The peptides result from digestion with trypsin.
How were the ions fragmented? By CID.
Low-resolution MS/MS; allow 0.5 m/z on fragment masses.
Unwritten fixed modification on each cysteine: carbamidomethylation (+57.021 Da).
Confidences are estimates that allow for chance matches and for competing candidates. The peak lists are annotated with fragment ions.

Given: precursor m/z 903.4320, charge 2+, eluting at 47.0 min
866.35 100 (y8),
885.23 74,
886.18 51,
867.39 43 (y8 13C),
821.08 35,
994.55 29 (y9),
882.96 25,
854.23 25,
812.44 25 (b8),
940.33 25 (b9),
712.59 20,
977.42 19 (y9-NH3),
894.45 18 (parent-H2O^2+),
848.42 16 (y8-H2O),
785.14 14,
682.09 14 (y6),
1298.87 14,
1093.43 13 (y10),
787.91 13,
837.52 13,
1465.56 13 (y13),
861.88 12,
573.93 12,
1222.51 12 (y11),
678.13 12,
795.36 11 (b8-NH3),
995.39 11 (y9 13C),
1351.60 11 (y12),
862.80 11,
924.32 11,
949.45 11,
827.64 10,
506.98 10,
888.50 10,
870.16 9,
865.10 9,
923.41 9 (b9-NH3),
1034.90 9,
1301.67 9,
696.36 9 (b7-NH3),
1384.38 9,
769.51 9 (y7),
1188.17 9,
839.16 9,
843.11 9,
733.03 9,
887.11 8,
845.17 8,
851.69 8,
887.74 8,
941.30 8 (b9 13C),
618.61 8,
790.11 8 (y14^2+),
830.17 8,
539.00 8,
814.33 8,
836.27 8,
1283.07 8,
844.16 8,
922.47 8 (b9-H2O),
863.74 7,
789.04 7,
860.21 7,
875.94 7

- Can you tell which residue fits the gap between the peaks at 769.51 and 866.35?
  Gap 96.84: proline (P), residue mass 97.05.

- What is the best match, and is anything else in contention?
  GLGLNEEVQPSMESSTK
Est. probability: 99%

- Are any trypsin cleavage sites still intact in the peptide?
  Zero.

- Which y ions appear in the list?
  y6, y7, y8, y9, y10, y11, y12, y13 and y14.

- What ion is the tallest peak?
  m/z 866.35 is assigned as y8, that is, the last 8 residues (PSMESSTK), charge 1+.

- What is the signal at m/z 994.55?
  Ion: y9. m/z: 994.55. Corresponds to the last 9 residues (QPSMESSTK), charge 1+.